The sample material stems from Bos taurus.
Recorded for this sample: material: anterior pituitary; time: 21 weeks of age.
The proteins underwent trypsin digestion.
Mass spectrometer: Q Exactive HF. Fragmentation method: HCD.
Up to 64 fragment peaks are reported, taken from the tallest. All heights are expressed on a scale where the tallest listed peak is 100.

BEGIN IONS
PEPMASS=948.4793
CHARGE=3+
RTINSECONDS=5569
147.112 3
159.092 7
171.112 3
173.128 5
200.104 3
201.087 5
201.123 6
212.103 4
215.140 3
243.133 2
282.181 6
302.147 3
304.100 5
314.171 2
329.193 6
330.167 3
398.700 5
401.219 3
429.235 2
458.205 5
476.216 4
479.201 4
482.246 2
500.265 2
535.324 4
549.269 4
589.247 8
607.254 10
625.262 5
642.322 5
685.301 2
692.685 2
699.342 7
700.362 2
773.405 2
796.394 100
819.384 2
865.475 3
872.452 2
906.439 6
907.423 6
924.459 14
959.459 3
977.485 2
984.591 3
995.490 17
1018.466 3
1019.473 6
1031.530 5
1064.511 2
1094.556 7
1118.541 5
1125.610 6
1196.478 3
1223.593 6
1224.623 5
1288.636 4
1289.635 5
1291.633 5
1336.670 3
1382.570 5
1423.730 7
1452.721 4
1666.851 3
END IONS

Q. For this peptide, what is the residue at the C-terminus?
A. R (arginine).

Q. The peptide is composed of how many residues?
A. 29 residues long.

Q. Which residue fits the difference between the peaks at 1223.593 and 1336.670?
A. Difference 113.077, in line with leucine or isoleucine (L/I) (residue mass 113.084).

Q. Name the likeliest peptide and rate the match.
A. ATFSSMPLAASISGVSLEVAQPGPSEGPR
Certainty: 0.99

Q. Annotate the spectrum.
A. 329.193 = y3, 642.322 = y6, 699.342 = y7, 796.394 = y8, 398.700 = y8^2+, 924.459 = y9, 995.490 = y10, 1094.556 = y11, 1223.593 = y12, 1336.670 = y13, 1423.730 = y14, 1666.851 = y17, 625.262 = b6, 906.439 = b9, 977.485 = b10, 1064.511 = b11, 907.423 = y9-NH3, 302.147 = b3-H2O, 476.216 = b5-H2O, 607.254 = b6-H2O, 959.459 = b10-H2O, 171.112 = int(VA), 173.128 = int(SI-CO), 200.104 = int(AQ), 201.123 = int(SI), 215.140 = int(LE-CO), 243.133 = int(LE), 282.181 = int(PLA), 330.167 = int(SLE), 429.235 = int(VSLE)

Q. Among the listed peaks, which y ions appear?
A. y3, y6, y7, y8, y9, y10, y11, y12, y13, y14 and y17.

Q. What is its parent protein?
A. Basement membrane-specific heparan sulfate proteoglycan core protein (HSPG2, A0AAA9TDR0), residues 1497 to 1525.

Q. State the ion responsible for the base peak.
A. m/z 796.394 is due to y8, that is, the last 8 residues (PGPSEGPR), charge 1+.